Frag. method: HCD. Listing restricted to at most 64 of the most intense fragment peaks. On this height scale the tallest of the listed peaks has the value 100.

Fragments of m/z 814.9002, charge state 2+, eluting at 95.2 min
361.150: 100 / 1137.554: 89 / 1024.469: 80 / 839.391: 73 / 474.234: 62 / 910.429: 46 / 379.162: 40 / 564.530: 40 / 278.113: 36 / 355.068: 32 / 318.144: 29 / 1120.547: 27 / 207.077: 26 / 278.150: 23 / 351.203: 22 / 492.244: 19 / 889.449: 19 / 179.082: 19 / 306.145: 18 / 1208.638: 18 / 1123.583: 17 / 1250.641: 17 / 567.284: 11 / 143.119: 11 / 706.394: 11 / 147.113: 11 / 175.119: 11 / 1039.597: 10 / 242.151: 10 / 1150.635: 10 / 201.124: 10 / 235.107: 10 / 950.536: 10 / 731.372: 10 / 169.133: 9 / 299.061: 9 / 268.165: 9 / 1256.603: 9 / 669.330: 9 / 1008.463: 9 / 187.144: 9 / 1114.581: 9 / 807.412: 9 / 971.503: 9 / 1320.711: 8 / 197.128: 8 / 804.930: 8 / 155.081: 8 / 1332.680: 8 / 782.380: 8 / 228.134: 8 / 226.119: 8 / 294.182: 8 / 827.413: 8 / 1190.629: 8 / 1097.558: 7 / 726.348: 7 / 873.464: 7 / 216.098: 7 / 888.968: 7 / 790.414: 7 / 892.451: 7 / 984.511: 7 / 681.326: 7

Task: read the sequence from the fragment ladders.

From precursor m/z 814.9002 and charge 2+, the neutral mass comes to 1627.786 Da.

Here is the y series, read from the C-terminus and starting from water plus a proton (19.018):
y1 147.113: +128.095 = K
y2 294.182: +147.069 = F
y3 351.203: +57.021 = G
y5 567.284: +216.081 = a gap that fits D + T, or E + S (order open)
y6 681.326: +114.042 = N
y8 839.391: +158.065 = a gap that fits A + S, or G + T (order open)
y9 910.429: +71.038 = A
y10 1024.469: +114.040 = N
y11 1137.554: +113.085 = L/I
y12 1250.641: +113.087 = L/I
What remains between the final y ion and the whole peptide (MH+)? 378.15 = a gap that this step does not resolve

b ions read from the N-terminal end; the starting point is a proton (1.007):
b1 207.077: +206.070 = Y with the terminal +43.01
b2 278.113: +71.036 = A
b3 379.162: +101.049 = T
b4 492.244: +113.082 = L/I
b? 790.414: +298.170 = a gap that this step does not resolve

Result: [Carbamyl]-YATLLNA(158.065 Da)N(216.081 Da)GFK, incomplete where a mass is shown. Any L could be I.

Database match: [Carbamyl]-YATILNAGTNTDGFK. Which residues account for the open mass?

158.065 Da is GT, whose residues add up to 158.069.
216.081 Da is TD, whose residues add up to 216.075.
Whole peptide: calculated 1627.784 Da, measured 1627.786.

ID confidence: 0.99
Peak identities: 147.113: y1 | 179.082: a1 | 207.077: b1 | 216.098: int. TN | 228.134: int. LN | 278.113: b2 | 294.182: y2 | 351.203: y3 | 361.150: b3-H2O | 379.162: b3 | 474.234: b4-H2O | 492.244: b4 | 567.284: y5 | 681.326: y6 | 790.414: b7 | 839.391: y8 | 910.429: y9 | 1024.469: y10 | 1137.554: y11 | 1250.641: y12